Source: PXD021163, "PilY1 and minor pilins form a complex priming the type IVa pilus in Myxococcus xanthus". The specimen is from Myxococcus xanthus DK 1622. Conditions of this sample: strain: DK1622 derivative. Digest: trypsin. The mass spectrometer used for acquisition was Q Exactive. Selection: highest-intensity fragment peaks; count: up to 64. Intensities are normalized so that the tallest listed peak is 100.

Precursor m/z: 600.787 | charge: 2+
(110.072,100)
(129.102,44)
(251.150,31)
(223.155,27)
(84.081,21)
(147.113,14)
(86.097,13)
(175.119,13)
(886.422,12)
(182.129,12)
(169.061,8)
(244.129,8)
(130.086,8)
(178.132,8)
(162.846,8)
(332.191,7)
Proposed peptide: HLGADDM(ox)IANK
Match confidence: 90%
Alternatives: none
Mods: oxidation on M7 | Formula: C49H81N15O18S | Theoretical neutral mass: 1199.5605 Da | Intensity explained: 85% | Cleavages seen: 3 of 10 | Source protein: HAD-superfamily subfamily IB hydrolase, TIGR01490 (MXAN_1530, Q1DC41) | Residues: 128-138 | Species: Myxococcus xanthus | Precursor neutral mass: 1199.559 Da
Peak assignments:
(110.072,100) [imm H]
(129.102,44) [y1-H2O]
(251.150,31) [b2]
(223.155,27) [a2]
(84.081,21) [imm K-NH3]
(147.113,14) [y1]
(86.097,13) [imm L/I]
(175.119,13) [none]
(886.422,12) [y9-CH4SO]
(182.129,12) [none]
(169.061,8) [none]
(244.129,8) [y2-NH3]
(130.086,8) [y1-NH3]
(178.132,8) [none]
(162.846,8) [none]
(332.191,7) [y3]